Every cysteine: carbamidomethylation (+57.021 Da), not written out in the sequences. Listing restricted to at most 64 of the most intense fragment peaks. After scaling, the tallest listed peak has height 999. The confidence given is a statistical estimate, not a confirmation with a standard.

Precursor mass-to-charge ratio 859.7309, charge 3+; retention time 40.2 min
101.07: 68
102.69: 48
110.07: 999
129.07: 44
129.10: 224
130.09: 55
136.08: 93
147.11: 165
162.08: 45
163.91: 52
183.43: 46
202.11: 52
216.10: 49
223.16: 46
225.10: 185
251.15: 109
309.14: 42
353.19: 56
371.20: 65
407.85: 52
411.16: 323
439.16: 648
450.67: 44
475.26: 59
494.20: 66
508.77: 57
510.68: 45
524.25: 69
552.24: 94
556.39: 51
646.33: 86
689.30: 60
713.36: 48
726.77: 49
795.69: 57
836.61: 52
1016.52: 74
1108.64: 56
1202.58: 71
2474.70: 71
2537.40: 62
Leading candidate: [Acetyl]-SGDHLHNDSQIEADFRLNDSHK
Confidence: high
Runners-up: none in contention
PTMs: acetylation on the N-terminus
Elemental formula: C107H161N35O40
Calculated monoisotopic mass: 2576.1640 Da
Precursor mass error: +2.7 ppm
Matched intensity: 76%
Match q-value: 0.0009
Protein match: DNA topoisomerase 1 (Top1, Q04750)
Position in protein: 2-23
Organism: Mus musculus
Stretches of unproven order: S1-H4, N7-E12, A13-D14, F15-R16, L17-D19, S20-H21
Identified fragments: 101.07 -> imm. Q; 110.07 -> imm. H; 129.10 -> y1-H2O; 130.09 -> y1-NH3; 147.11 -> y1; 216.10 -> SQ internal; 223.16 -> HL-CO internal; 225.10 -> SH internal; 251.15 -> HL internal; 353.19 -> y3-H2O; 371.20 -> y3; 411.16 -> a4; 439.16 -> b4; 494.20 -> b9-H2O^2; 508.77 -> y8^2; 524.25 -> a5; 552.24 -> b5; 689.30 -> b6; 713.36 -> y6; 1016.52 -> y8; 1202.58 -> y10

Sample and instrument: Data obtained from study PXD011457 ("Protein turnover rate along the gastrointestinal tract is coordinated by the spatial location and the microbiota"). Material from Mus musculus was analysed. Sample conditions: fraction: SAX fraction pH 3. The peptides result from digestion with trypsin. Precursors were fragmented using HCD.